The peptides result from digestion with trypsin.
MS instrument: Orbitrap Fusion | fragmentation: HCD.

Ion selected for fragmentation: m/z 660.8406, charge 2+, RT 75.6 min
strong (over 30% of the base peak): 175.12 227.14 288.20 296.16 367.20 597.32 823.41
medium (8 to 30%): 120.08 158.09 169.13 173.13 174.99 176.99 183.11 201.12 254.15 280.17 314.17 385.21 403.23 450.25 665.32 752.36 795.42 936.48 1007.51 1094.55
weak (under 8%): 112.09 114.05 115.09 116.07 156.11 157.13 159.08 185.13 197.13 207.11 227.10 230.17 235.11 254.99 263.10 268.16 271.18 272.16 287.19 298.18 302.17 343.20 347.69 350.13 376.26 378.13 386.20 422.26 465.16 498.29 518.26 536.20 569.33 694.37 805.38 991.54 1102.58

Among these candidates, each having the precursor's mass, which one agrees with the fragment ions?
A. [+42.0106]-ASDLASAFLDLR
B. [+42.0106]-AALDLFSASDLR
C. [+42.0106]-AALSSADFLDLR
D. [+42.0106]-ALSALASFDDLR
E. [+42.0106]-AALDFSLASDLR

[+42.0106]-ALSALASFDDLR, labeled D.

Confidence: confident
Peak labels: 175.12 -> y1 +R, 288.20 -> y2 +L, 403.23 -> y3 +D, 518.26 -> y4 +D, 665.32 -> y5 +F, 752.36 -> y6 +S, 936.48 -> y8 +LA, 1007.51 -> y9 +A, 1094.55 -> y10 +S, 114.05 -> b1 +[+42.0106]-A, 227.14 -> b2 +L, 314.17 -> b3 +S, 385.21 -> b4 +A, 498.29 -> b5 +L, 569.33 -> b6 +A, 158.09 -> y1-NH3, 271.18 -> y2-NH3, 386.20 -> y3-NH3, 805.38 -> y7-H2O, 296.16 -> b3-H2O, 367.20 -> b4-H2O, 157.13 -> int(AL-CO), 159.08 -> int(SA), 173.13 -> int(LS-CO), 183.11 -> int(LS-H2O), 185.13 -> int(AL), 201.12 -> int(LS), 207.11 -> int(SF-CO), 235.11 -> int(SF), 254.15 -> int(LSA-H2O), 263.10 -> int(FD), 272.16 -> int(LSA), 343.20 -> int(SALA), 350.13 -> int(SFD), 378.13 -> int(FDD), 465.16 -> int(SFDD), 112.09 -> Imm-R-NH3, 120.08 -> Imm-F